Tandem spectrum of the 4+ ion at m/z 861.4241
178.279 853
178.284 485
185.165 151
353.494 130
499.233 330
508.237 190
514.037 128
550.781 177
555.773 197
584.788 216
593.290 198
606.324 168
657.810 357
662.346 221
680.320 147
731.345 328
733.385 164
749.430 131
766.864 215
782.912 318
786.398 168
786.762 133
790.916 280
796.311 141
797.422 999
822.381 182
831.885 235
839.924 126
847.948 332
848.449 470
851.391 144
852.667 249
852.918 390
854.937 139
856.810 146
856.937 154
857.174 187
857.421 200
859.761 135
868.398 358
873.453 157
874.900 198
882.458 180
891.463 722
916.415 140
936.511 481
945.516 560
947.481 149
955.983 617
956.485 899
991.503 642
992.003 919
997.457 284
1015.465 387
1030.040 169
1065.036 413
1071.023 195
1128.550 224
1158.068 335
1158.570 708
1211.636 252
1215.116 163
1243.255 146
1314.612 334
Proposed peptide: EGHAIMAGTFLGEFAESTPWVHLDIAGTATANK, 0.90
Elemental formula: C154H232N40O48S | Theoretical neutral mass: 3441.6663 Da | Intensity explained: 63% | Bond coverage: 13 of 32 | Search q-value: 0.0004 | Protein match: Probable cytosol aminopeptidase (pepA, O32106) | Position in protein: 436-468 | Species: Bacillus subtilis | Measured neutral mass: 3441.667 Da
Peak assignments: b_10-H2O++ (499.233), b_10++ (508.237), b_11-H2O++ (555.773), b_12++ (593.290), y_12++ (606.324), b_13++ (657.810), y_7 (662.346), b_14++ (731.345), y_8 (733.385), b_15++ (766.864), y_15++ (797.422), b_16-H2O++ (822.381), y_16++ (847.948), y_16++ isotope (848.449), parent-NH3++++ (857.174), parent-NH3++++ isotope (857.421), b_9 (868.398), b_17++ (874.900), y_17-H2O++ (882.458), y_17++ (891.463), b_18-H2O++ (916.415), y_18++ (955.983), y_18++ isotope (956.485), y_19++ (991.503), y_19++ isotope (992.003), b_10-H2O (997.457), b_10 (1015.465), y_20++ (1065.036), b_11 (1128.550), y_22++ (1158.068), y_22++ isotope (1158.570), y_12 (1211.636), b_13 (1314.612)

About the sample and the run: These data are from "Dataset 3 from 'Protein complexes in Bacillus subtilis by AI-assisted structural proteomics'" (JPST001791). Species sampled: Bacillus subtilis subsp. subtilis str. 168. In-cell crosslinking mass spectrometry with the cleavable crosslinker DSSO was used to map protein-protein interactions in Bacillus subtilis. For this dataset the soluble proteome of crosslinked cells was separated by protein size exclusion chromatography into pools, each digested, with crosslinked peptides enriched and fractionated by cation exchange and peptide size exclusion chromatography before LC-MS; results were used to validate AlphaFold-Multimer models. Enzymatic digestion was performed using trypsin. Instrument of acquisition: Orbitrap Fusion Lumos.